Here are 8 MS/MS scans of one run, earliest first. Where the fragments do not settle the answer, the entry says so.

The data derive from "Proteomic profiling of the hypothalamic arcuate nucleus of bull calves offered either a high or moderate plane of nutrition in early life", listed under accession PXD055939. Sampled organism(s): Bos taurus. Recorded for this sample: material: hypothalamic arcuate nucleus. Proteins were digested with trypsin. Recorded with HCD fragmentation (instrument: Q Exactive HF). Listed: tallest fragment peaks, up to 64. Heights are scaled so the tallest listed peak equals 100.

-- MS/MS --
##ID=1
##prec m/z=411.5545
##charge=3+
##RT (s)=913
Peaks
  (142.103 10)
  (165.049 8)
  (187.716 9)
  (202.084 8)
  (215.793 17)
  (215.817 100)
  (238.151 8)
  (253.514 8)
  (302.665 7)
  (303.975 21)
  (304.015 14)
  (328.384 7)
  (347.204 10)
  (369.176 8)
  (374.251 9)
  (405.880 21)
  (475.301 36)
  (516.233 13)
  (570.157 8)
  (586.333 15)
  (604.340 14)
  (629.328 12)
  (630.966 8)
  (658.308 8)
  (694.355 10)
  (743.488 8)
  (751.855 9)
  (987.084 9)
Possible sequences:
1. KEEELETARK (prob. 90%)
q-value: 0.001 | Protein's organism: Bos taurus | Measured neutral mass: 1231.642 Da
What each peak is: y4²⁺ at 238.151 | b3-H2O at 369.176 | y3 at 374.251 | parent-NH3³⁺ at 405.880 | y4 at 475.301 | b4 at 516.233 | y5-H2O at 586.333 | y5 at 604.340

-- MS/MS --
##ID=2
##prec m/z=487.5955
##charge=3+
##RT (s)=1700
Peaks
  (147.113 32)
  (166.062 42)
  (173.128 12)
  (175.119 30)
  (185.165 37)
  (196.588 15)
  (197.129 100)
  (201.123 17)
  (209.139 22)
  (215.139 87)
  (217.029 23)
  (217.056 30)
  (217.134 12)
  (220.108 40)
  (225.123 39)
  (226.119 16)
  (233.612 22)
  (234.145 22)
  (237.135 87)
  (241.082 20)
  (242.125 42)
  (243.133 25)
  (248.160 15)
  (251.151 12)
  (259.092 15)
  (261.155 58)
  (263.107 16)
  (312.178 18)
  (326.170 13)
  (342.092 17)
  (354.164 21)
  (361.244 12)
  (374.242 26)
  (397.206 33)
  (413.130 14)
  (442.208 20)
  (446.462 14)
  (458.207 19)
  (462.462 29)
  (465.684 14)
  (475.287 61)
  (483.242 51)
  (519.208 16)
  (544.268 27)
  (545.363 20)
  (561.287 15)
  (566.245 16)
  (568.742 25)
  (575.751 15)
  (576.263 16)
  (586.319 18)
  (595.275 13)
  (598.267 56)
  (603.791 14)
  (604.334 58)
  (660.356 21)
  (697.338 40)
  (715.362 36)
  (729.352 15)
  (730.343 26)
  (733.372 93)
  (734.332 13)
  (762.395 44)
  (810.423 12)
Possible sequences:
1. GERDTQTQAILTK (prob. 80%)
2. anything else (prob. 20%)
Measured neutral mass: 1459.765 Da
What each peak is: y1 at 147.113 | y2 at 248.160 | y3 at 361.244 | y5 at 545.363
Likely also present: VHLENM(ox)GSHDIVDGNHR (4+), giving y1 at 175.119 | b2 at 237.135 | y2 at 312.178 | y4 at 483.242 | y5 at 598.267 | y6 at 697.338 | y7 at 810.423

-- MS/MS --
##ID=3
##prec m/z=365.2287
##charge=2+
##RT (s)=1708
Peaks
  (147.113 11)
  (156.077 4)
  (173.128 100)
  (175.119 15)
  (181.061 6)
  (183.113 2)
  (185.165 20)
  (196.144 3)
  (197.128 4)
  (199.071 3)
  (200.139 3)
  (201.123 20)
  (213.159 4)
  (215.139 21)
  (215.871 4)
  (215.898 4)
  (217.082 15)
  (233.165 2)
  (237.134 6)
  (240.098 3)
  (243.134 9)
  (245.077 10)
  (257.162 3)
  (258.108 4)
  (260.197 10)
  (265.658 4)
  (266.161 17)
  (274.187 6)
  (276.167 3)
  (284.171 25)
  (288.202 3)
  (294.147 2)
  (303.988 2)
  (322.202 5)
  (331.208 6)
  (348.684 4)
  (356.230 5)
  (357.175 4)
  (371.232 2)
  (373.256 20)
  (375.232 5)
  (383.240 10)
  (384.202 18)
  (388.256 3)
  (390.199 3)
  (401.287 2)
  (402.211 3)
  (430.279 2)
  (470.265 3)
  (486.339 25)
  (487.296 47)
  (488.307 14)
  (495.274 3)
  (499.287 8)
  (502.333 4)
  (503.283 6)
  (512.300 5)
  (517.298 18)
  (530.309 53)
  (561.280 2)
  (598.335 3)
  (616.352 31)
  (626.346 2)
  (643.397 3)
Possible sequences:
1. GLGEILK (prob. 65%)
2. anything else (prob. 35%)
Measured neutral mass: 728.443 Da
What each peak is: y1 at 147.113 | a3 at 200.139 | y2 at 260.197 | parent-H2O²⁺ at 356.230 | b4 at 357.175 | b5 at 470.265 | y4 at 502.333

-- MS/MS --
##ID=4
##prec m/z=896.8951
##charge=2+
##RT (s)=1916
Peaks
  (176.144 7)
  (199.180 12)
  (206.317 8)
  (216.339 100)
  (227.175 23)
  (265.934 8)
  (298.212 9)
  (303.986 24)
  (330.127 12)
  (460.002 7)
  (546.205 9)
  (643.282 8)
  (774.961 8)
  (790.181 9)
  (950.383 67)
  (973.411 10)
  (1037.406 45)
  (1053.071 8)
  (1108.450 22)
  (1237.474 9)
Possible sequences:
1. ILAEEEASPQC(cam)QM(ox)DR (prob. 90%)
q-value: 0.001 | Protein's organism: Bos taurus | Measured neutral mass: 1791.776 Da
What each peak is: a2 at 199.180 | b2 at 227.175 | b3 at 298.212 | int. AEE at 330.127 | y9-NH3²⁺ at 546.205 | y7 at 950.383 | y8-CH4SO at 973.411 | y8 at 1037.406 | y9 at 1108.450 | y10 at 1237.474

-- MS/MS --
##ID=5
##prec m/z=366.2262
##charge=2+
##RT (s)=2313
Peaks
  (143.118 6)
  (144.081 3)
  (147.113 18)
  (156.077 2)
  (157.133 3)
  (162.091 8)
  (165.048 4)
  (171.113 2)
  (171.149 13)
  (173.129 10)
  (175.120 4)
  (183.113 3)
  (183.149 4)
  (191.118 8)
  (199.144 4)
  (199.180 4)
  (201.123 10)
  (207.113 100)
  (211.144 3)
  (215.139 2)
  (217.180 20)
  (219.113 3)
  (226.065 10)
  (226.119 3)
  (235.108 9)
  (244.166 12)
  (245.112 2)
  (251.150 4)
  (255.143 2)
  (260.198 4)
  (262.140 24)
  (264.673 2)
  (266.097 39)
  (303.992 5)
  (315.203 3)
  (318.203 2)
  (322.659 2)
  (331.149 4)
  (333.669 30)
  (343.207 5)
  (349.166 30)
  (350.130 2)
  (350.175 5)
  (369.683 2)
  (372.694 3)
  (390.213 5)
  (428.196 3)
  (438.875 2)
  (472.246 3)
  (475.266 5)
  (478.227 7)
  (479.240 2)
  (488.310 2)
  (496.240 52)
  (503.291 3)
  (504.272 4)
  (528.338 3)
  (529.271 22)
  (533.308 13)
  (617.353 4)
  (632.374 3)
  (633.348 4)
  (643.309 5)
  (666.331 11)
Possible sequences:
1. VVFAAPK (prob. 90%)
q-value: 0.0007 | Protein's organism: Bos taurus | Measured neutral mass: 730.438 Da
What each peak is: y1 at 147.113 | a2 at 171.149 | b2 at 199.144 | y2 at 244.166 | y3 at 315.203 | y5 at 533.308 | y6 at 632.374

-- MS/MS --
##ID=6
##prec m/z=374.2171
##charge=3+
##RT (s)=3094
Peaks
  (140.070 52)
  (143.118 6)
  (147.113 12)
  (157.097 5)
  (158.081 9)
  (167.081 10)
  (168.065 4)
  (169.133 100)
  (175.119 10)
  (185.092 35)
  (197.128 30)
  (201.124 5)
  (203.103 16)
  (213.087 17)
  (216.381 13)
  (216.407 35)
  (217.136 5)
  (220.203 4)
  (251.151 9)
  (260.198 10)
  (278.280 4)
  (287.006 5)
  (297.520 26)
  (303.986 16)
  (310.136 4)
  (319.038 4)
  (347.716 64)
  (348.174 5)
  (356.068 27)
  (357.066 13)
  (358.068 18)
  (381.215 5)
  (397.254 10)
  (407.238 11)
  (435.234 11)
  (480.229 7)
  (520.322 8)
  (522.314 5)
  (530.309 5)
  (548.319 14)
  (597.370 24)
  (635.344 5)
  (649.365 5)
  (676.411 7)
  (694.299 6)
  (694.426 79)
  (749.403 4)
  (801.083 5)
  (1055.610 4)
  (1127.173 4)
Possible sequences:
1. ETPVPSLHLK (prob. 99%)
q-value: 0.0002 | Protein's organism: Bos taurus | Measured neutral mass: 1119.629 Da
What each peak is: y1 at 147.113 | a2 at 203.103 | b2-H2O at 213.087 | y2 at 260.198 | y8³⁺ at 297.520 | b3-H2O at 310.136 | y6²⁺ at 347.716 | int. PVPS at 381.215 | y3 at 397.254 | int. PSLH at 435.234 | int. PSLHL at 548.319 | y5 at 597.370 | y6-H2O at 676.411 | y6 at 694.426

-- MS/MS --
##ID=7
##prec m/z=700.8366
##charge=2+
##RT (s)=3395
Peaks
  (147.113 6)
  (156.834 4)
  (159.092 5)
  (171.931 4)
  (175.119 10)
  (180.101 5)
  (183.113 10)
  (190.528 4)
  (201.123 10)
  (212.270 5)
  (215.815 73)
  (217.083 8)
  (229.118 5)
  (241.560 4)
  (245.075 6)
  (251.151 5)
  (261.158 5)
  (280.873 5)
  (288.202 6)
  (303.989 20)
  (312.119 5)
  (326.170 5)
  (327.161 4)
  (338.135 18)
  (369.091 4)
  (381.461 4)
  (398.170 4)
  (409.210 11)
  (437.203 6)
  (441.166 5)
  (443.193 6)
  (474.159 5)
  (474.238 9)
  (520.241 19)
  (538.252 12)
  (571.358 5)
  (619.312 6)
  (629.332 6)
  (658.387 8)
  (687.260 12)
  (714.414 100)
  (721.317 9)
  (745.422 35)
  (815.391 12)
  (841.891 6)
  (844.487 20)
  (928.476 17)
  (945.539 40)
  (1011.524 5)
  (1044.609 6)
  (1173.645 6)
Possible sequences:
1. DENDNVPSIEIR (prob. 90%)
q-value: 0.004 | Protein's organism: Bos taurus | Measured neutral mass: 1399.659 Da
What each peak is: y1 at 175.119 | a2 at 217.083 | b2 at 245.075 | y2 at 288.202 | b6 at 687.260 | y6 at 714.414

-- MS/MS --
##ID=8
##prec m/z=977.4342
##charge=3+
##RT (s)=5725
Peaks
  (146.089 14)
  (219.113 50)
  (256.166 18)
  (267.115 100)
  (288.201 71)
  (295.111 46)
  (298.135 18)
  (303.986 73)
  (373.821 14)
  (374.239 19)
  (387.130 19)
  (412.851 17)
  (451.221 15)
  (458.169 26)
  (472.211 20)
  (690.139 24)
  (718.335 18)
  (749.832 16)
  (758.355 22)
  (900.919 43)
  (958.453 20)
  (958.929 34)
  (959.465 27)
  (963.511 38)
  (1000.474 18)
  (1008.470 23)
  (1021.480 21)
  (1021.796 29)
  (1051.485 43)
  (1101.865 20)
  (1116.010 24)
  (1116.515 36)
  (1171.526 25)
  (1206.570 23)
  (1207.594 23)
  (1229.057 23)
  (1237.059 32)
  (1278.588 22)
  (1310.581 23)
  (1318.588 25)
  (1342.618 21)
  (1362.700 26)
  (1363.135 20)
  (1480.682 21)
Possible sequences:
1. YMYNQESVDWVGDHNEPLTGFSWR (prob. 90%)
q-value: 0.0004 | Protein's organism: Bos taurus | Measured neutral mass: 2929.281 Da
What each peak is: a2 at 267.115 | b2 at 295.111 | b3 at 458.169 | y13-NH3²⁺ at 749.832 | y13²⁺ at 758.355 | y15²⁺ at 900.919 | y16²⁺ at 958.453 | y8 at 963.511 | y18²⁺ at 1051.485 | y19²⁺ at 1116.010 | y19²⁺ 13C at 1116.515 | y20-NH3²⁺ at 1171.526 | y10 at 1206.570 | y21²⁺ at 1237.059 | y22²⁺ at 1318.588